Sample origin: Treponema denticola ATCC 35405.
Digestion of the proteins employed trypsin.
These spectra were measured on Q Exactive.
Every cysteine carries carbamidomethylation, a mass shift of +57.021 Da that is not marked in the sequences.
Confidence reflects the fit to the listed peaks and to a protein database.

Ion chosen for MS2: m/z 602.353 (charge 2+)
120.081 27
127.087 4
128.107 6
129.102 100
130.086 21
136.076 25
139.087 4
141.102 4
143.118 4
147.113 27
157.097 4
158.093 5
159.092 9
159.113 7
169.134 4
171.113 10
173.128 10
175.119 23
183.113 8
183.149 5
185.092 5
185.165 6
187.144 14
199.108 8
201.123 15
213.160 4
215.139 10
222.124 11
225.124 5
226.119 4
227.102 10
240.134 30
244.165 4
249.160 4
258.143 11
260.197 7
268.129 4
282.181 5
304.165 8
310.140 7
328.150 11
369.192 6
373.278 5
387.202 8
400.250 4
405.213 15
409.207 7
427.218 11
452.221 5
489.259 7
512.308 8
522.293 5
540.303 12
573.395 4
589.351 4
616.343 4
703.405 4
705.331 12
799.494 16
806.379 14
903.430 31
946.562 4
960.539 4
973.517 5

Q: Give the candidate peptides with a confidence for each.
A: EKFPETVLIK (0.99)

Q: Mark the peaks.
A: F immonium = 120.081; y_1-H2O = 129.102; y_1-NH3 = 130.086; y_1 = 147.113; b_2-H2O = 240.134; b_2 = 258.143; y_2 = 260.197; internal-PET-H2O = 310.140; internal-PET = 328.150; y_3 = 373.278; b_3-H2O = 387.202; y_7 2+ = 400.250; b_3 = 405.213; internal-PETV = 427.218; internal-PETVL = 540.303; y_5 = 573.395; y_7 = 799.494; y_8 = 946.562

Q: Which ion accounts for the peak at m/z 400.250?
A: The m/z 400.250 peak is y_7 2+, meaning the last 7 residues (PETVLIK), charge 2+.

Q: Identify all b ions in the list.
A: b2 and b3.

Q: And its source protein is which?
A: Flavodoxin domain-containing protein (TDE_0261, Q73R31), residues 25 to 34.

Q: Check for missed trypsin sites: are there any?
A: 1, on the C-terminal side of K2.